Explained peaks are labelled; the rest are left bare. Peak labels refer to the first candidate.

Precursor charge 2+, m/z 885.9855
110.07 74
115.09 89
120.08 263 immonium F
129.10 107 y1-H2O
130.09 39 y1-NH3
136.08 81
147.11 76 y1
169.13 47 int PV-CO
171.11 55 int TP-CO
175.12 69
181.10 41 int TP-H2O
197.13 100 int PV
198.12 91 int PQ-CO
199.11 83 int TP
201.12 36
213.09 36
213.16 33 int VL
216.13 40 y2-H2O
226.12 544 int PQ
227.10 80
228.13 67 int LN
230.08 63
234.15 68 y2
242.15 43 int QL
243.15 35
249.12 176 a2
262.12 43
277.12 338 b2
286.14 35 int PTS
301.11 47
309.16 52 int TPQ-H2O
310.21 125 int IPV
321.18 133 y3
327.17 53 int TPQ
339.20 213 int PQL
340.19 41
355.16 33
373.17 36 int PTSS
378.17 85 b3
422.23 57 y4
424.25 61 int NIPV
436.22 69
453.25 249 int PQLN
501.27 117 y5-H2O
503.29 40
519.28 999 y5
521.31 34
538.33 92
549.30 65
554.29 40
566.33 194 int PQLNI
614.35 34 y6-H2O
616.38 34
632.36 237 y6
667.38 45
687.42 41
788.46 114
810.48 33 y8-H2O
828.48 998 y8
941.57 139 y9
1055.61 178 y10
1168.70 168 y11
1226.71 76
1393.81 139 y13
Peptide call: FETPQLNIPVLPTSSK
P(correct): 99%
Molecular formula: C81H131N19O25
Precursor error: +0.1 ppm
Stretches of unproven order: F1-E2, P4-Q5, P9-V10

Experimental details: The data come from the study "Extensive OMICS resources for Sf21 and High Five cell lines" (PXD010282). The study covers Spodoptera frugiperda and Trichoplusia ni. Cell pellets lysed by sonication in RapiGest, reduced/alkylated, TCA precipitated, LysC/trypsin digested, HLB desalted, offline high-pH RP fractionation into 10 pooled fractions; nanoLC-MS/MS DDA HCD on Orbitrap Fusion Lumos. Sample details: strain: Sf21; material: cells; extract: tryptic peptides, high pH reversed-phase prefractionated; method: MaxQuant Andromeda peak list, HCD FTMS. Enzyme: trypsin. Where isotope peaks gave a fragment's charge, it was converted to its singly charged m/z.